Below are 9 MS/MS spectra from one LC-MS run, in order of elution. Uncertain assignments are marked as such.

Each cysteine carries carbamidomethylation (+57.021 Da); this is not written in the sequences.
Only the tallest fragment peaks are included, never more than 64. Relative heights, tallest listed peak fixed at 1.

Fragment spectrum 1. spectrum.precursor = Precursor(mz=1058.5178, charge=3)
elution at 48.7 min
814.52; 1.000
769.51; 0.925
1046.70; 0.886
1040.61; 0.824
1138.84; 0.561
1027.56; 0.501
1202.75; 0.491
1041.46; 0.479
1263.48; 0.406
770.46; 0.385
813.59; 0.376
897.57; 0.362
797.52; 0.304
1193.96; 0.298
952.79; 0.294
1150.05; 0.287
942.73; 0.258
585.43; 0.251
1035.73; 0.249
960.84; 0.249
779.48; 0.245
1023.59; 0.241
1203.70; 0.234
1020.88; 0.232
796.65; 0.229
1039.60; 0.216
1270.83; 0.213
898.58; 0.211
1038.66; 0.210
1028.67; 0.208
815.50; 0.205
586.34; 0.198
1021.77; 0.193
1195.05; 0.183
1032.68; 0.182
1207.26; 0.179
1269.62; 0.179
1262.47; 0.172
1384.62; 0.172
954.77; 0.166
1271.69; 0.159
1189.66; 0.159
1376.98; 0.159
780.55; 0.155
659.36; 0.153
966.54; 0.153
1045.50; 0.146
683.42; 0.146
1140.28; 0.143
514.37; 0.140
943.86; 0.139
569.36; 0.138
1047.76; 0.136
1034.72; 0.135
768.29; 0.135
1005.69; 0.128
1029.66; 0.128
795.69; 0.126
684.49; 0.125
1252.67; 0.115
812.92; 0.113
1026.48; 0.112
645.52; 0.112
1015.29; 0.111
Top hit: IYQNIQDGSLDLDAAESGVQHKPSAPQGGR and a sodium ion in place of a proton (+21.982 Da), position not fixed by the fragments
Assignment confidence: 40%
Fragment assignments: 514.37 -> y_5 | 585.43 -> y_6 | 769.51 -> y_8 | 897.57 -> y_9 | 1034.72 -> y_10 | 768.29 -> y_15++ | 1269.62 -> b_11 | 1023.59 -> b_9-H2O | 1252.67 -> b_11-NH3 | 1138.84 -> b_21++ or y_23++ | 770.46 -> y_8 13C | 898.58 -> y_9 13C

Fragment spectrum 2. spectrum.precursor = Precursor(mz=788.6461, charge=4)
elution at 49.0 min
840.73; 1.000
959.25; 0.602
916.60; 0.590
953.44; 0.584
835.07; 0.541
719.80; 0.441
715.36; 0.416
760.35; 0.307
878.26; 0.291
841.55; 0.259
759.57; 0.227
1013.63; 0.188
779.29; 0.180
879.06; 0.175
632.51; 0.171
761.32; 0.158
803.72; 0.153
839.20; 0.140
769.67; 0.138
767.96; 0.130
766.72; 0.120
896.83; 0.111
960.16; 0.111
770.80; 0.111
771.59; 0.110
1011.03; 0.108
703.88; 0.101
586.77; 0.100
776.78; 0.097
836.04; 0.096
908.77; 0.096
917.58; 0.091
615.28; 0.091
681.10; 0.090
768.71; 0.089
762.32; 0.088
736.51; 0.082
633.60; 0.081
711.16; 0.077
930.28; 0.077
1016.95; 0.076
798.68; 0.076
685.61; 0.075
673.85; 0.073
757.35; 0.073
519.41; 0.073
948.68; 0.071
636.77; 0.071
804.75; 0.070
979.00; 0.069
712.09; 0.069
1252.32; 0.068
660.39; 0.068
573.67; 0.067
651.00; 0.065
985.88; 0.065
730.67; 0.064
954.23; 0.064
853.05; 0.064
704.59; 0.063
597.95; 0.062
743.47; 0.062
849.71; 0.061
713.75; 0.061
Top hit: IYQNIQDGSLDLNAAESGVQHKPSAPQGGR at M+1
Assignment confidence: 60%
Other possibilities: IYQNIQDGSLDLNAAESGVQ(deam)HKPSAPQGGR (confidence 15%); IYQNIQDGSLDLN(deam)AAESGVQHKPSAPQGGR (confidence 5%)
Fragment assignments, assuming the first: 769.67 -> y_8 | 767.96 -> y_15++ | 803.72 -> y_16++ | 839.20 -> y_17++ | 840.73 -> y_25+++ | 916.60 -> y_27+++ | 959.25 -> y_28+++ | 1013.63 -> y_29+++ | 519.41 -> b_4 | 632.51 -> b_5 | 760.35 -> b_6 | 743.47 -> b_6-NH3 | 633.60 -> b_5 13C | 761.32 -> b_6 13C

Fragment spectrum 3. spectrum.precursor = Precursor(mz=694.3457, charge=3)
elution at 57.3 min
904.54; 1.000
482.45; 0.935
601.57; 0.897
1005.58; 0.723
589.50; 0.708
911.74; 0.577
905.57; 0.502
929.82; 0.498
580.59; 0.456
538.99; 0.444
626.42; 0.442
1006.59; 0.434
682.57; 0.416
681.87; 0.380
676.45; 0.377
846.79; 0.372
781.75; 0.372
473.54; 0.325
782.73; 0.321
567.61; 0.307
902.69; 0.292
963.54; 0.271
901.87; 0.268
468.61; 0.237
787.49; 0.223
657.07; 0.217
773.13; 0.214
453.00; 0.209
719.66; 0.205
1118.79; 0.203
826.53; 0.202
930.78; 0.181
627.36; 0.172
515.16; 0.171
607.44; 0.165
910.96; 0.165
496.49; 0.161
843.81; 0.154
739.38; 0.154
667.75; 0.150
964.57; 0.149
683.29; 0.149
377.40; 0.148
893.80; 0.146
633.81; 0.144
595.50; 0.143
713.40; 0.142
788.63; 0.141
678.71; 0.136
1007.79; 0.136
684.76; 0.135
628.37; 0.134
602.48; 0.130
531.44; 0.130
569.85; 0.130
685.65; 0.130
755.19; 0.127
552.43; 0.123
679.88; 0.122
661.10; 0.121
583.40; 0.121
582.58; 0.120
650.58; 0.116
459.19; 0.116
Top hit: LFQ(deam)EHSSIFGFSVSHTTR
Assignment confidence: 65%
Other possibilities: LFQEHSSIFGFSVSHTTR at M+1 (confidence 20%)
From protein: Guanylate kinase (Guk1, Q64520); Residues: 24-41
Fragment assignments, assuming the first: 377.40 -> y_3 | 787.49 -> y_7 | 496.49 -> y_9++ | 569.85 -> y_10++ | 626.42 -> y_11++ | 713.40 -> y_13++ | 781.75 -> y_14++ | 846.79 -> y_15++ | 910.96 -> y_16++ | 788.63 -> y_7 13C

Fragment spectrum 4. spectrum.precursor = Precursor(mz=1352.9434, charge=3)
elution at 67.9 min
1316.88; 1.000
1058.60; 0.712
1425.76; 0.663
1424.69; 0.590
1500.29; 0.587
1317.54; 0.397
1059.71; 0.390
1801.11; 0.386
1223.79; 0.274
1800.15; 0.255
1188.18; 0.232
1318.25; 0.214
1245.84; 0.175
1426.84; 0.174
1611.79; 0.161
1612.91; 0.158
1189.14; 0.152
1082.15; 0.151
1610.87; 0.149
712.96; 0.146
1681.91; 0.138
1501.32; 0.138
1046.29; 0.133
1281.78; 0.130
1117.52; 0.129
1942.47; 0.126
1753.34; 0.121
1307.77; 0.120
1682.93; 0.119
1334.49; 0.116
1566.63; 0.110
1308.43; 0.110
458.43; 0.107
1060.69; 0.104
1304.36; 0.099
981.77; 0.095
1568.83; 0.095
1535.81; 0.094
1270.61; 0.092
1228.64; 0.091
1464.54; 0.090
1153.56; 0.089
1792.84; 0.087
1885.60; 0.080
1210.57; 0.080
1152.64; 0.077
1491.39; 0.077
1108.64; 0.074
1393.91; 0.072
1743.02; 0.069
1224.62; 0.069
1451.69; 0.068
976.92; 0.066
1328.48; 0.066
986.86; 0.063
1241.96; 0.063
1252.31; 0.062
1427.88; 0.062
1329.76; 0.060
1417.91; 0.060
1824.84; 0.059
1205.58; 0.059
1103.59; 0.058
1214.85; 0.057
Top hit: VDIDEFDEN(deam)KFVDEHEEAAAAAGEPGPDPCEVDGLLR
Assignment confidence: 45%
Other possibilities: VDIDEFDENKFVDEHEEAAAAAGEPGPDPCEVDGLLR at M+1 (confidence 40%)
A deamidated peptide is hard to tell from a heavier isotope of the unmodified one.
From protein: Actin-related protein 2/3 complex subunit 5-like protein (Arpc5l, Q9D898); Residues: 13-49
Fragment assignments, assuming the first: 458.43 -> y_4 | 1058.60 -> y_9 | 1270.61 -> y_11 | 1424.69 -> y_13 | 712.96 -> y_13++ | 1610.87 -> y_15 | 1681.91 -> y_16 | 1245.84 -> y_24++ | 1425.76 -> y_27++ | 1205.58 -> y_33+++ | 1281.78 -> y_35+++ | 1082.15 -> b_18++ | 1117.52 -> b_19++ | 1316.88 -> b_24++ | 1500.29 -> b_28++ | 1743.02 -> b_32++ | 1800.15 -> b_33++ | 1885.60 -> b_35++ | 1535.81 -> y_14-H2O | 1103.59 -> y_22-H2O++ | 1108.64 -> b_19-H2O++ | 1308.43 -> b_24-H2O++ | 1491.39 -> b_28-H2O++ | 1059.71 -> y_9 13C | 1682.93 -> y_16 13C

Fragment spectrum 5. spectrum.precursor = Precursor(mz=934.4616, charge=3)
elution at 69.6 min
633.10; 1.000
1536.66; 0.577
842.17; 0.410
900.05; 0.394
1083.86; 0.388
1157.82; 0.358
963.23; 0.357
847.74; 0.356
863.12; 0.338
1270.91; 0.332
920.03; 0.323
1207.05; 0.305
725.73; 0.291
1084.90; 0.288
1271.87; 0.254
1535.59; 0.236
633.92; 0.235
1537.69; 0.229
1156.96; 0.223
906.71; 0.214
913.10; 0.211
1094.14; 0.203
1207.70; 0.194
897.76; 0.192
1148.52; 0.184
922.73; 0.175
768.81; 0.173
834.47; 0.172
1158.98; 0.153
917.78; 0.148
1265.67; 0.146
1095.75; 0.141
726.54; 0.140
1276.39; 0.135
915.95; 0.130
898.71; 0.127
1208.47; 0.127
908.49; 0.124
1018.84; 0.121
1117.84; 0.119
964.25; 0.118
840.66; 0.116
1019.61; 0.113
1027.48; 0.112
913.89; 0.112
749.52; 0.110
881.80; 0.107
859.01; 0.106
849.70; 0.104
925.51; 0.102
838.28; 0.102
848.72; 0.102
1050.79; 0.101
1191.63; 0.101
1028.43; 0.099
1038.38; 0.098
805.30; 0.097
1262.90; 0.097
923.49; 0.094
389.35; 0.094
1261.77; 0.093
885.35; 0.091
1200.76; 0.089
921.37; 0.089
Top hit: FIQVFLQSICDGERDEN(deam)HPNLIR
Assignment confidence: 55%
Other possibilities: FIQVFLQ(deam)SICDGERDENHPNLIR (confidence 25%); FIQVFLQSICDGER(cit)DENHPNLIR (confidence 5%)
Too few site-determining ions to place the modification firmly.
From protein: Glycolipid transfer protein (Gltp, Q9JL62); Residues: 103-125
Fragment assignments, assuming the first: 749.52 -> y_6 | 633.10 -> y_10++ | 725.73 -> y_12++ | 863.12 -> y_14++ | 920.03 -> y_15++ | 1083.86 -> y_18++ | 1157.82 -> y_19++ | 1207.05 -> y_20++ | 805.30 -> y_20+++ | 1270.91 -> y_21++ | 389.35 -> b_3 | 847.74 -> b_14++ | 1095.75 -> b_18++ | 963.23 -> y_16++ or b_8

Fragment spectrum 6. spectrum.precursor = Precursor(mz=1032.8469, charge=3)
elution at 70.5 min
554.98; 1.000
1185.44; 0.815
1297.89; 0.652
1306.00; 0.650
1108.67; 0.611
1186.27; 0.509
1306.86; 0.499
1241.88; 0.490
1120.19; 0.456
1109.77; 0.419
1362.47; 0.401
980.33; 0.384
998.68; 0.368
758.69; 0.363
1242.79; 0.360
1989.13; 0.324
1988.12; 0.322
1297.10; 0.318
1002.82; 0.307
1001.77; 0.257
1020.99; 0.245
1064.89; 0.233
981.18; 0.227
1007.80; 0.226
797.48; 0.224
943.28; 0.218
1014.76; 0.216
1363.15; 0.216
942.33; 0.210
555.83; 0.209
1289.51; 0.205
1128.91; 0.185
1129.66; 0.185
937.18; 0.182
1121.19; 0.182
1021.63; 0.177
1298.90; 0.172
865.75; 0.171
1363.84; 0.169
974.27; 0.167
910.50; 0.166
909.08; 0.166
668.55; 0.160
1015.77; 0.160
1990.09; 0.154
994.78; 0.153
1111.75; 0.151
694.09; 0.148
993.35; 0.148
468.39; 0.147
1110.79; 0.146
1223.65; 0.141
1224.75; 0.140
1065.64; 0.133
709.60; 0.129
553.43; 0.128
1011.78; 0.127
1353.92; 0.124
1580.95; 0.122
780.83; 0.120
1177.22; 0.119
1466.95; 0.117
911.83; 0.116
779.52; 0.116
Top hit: SALTIQLIQN(deam)HFVDEYDPTIEDSYRK
Assignment confidence: 70%
Other possibilities: SALTIQLIQ(deam)NHFVDEYDPTIEDSYRK (confidence 15%)
Too few site-determining ions to place the modification firmly.
Fragment assignments, assuming the first: 553.43 -> y_4 | 668.55 -> y_5 | 797.48 -> y_6 | 910.50 -> y_7 | 1011.78 -> y_8 | 1108.67 -> y_9 | 554.98 -> y_9++ | 1223.65 -> y_10 | 694.09 -> y_11++ | 758.69 -> y_12++ | 865.75 -> y_14++ | 1007.80 -> y_16++ | 1064.89 -> y_17++ | 1128.91 -> y_18++ | 1185.44 -> y_19++ | 1241.88 -> y_20++ | 1306.00 -> y_21++ | 1362.47 -> y_22++ | 909.08 -> y_22+++ | 980.33 -> y_24+++ | 779.52 -> y_6-H2O | 1120.19 -> y_18-H2O++ | 1353.92 -> y_22-H2O++ | 468.39 -> b_5-H2O | 709.60 -> b_7-H2O | 1466.95 -> b_13 or b_25-H2O++ | 1109.77 -> y_9 13C

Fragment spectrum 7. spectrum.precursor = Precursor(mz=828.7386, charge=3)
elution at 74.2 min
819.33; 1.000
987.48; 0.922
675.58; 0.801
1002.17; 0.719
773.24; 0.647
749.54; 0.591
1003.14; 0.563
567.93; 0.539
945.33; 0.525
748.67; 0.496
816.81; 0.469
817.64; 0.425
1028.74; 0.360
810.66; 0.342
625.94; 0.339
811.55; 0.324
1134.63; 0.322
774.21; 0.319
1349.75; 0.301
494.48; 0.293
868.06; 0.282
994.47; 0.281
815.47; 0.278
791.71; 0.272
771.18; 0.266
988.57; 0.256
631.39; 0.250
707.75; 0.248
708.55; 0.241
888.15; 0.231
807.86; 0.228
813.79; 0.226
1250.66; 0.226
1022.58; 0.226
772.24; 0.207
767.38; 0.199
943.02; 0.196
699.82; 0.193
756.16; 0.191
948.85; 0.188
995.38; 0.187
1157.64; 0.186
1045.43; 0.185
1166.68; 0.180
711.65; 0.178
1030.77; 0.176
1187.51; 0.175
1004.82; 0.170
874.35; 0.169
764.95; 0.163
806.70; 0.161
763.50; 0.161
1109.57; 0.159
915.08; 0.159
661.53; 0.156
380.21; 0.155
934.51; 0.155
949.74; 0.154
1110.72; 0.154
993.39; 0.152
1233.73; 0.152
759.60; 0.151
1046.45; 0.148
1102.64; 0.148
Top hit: GVGMGM(ox)TVPVSFAVFPNEDGSLQK at M+1
Assignment confidence: 55%
Other possibilities: GVGM(ox)GMTVPVSFAVFPNEDGSLQK at M+1 (confidence 35%)
Too few site-determining ions to place the modification firmly.
From protein: Heme-binding protein 1 (Hebp1, A0A140T8J4); Residues: 73-96
Fragment assignments, assuming the first: 987.48 -> y_9 | 494.48 -> y_9++ | 1134.63 -> y_10 | 567.93 -> y_10++ | 1233.73 -> y_11 | 819.33 -> y_15++ | 868.06 -> y_16++ | 945.33 -> b_10 | 1250.66 -> b_13 | 625.94 -> b_13++ | 1349.75 -> b_14 | 675.58 -> b_14++ | 988.57 -> y_9 13C

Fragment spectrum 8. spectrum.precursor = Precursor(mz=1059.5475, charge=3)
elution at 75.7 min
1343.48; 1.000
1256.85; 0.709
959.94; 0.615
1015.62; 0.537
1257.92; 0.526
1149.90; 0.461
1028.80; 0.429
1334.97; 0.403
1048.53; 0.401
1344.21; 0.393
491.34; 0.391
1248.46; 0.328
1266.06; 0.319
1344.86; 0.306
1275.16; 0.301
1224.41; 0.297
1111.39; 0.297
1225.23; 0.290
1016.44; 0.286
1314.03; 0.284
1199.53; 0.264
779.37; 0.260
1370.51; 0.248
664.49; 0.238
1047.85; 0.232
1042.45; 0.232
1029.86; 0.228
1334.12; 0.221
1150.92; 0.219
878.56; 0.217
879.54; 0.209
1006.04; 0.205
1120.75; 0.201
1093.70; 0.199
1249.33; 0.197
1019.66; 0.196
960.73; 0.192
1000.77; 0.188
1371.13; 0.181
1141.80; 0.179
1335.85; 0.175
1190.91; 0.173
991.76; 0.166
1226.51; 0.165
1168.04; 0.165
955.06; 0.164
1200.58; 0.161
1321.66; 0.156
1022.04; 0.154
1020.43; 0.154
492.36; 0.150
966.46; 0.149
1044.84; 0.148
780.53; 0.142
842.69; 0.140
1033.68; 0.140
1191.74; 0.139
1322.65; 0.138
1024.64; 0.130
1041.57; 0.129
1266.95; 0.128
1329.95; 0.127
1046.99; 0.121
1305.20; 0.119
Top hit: LGEHNIN(deam)VLEGNEQFIDAAN(deam)IVKHPKFK
Assignment confidence: 40%
Other possibilities: LGEHNIN(deam)VLEGN(deam)EQFIDAANIVKHPKFK (confidence 15%); LGEHN(deam)INVLEGNEQFIDAAN(deam)IVKHPKFK (confidence 15%); LGEHNIN(deam)VLEGNEQ(deam)FIDAANIVKHPKFK (confidence 10%)
Too few site-determining ions to place the modification firmly.
Fragment assignments, assuming the first: 1000.77 -> y_17++ | 1028.80 -> y_18++ | 1149.90 -> y_20++ | 1199.53 -> y_21++ | 1314.03 -> y_23++ | 1371.13 -> y_24++ | 959.94 -> y_25+++ | 1022.04 -> y_27+++ | 664.49 -> b_6 | 779.37 -> b_7 | 878.56 -> b_8 | 1120.75 -> b_10 | 1033.68 -> b_19++ | 1329.95 -> b_24++ | 1024.64 -> b_19-H2O++ | 1093.70 -> y_19++ or y_9-H2O | 780.53 -> b_7 13C

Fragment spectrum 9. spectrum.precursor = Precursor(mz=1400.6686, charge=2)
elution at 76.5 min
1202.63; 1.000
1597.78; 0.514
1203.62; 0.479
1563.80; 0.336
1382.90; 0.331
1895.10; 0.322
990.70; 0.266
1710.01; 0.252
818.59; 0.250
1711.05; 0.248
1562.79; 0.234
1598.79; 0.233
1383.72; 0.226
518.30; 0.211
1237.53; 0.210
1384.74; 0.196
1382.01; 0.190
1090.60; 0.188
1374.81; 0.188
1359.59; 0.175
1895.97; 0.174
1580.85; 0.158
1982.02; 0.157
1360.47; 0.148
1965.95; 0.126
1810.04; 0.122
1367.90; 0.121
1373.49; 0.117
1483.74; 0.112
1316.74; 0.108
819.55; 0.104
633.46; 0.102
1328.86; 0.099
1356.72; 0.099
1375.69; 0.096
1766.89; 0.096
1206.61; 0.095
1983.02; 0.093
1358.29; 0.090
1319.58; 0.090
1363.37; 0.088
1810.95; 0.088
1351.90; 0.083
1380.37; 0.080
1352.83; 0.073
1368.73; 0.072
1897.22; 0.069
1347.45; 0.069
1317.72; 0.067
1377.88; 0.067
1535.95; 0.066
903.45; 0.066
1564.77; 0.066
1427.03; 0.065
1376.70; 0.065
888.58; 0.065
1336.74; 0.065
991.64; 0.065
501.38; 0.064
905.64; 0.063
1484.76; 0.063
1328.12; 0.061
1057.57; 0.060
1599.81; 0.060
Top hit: SGPFGQIFRPDNFVFGQSGAGN(deam)NWAK at M+1
Assignment confidence: 90%
Fragment assignments: 518.30 -> y_4 | 633.46 -> y_5 | 818.59 -> y_8 | 1090.60 -> y_11 | 1237.53 -> y_12 | 1336.74 -> y_13 | 1483.74 -> y_14 | 1597.78 -> y_15 | 1810.04 -> y_17 | 1965.95 -> y_18 | 1328.12 -> y_24++ | 1356.72 -> y_25++ | 990.70 -> b_9 | 1202.63 -> b_11 | 1316.74 -> b_12 | 1562.79 -> b_14 | 1710.01 -> b_15 | 1766.89 -> b_16 | 1895.10 -> b_17 | 1982.02 -> b_18 | 501.38 -> y_4-NH3 | 888.58 -> y_9-NH3 | 1580.85 -> y_15-NH3 | 819.55 -> y_8 13C | 991.64 -> b_9 13C | 1203.62 -> b_11 13C | 1317.72 -> b_12 13C | 1484.76 -> y_14 13C | 1598.79 -> y_15 13C | 1711.05 -> b_15 13C | 1810.95 -> y_17 13C | 1895.97 -> b_17 13C | 1983.02 -> b_18 13C

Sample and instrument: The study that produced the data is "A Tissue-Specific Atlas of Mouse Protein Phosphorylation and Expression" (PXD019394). The sample analysed here came from Mus musculus. Recorded for this sample: run type: fraction series; material: brain; extract: whole proteome, in-gel tryptic digest; fraction: 11. Digest: trypsin. Tandem mass spectra were obtained on LTQ Orbitrap by means of CID fragmentation. Fragment tolerance: 0.5 m/z.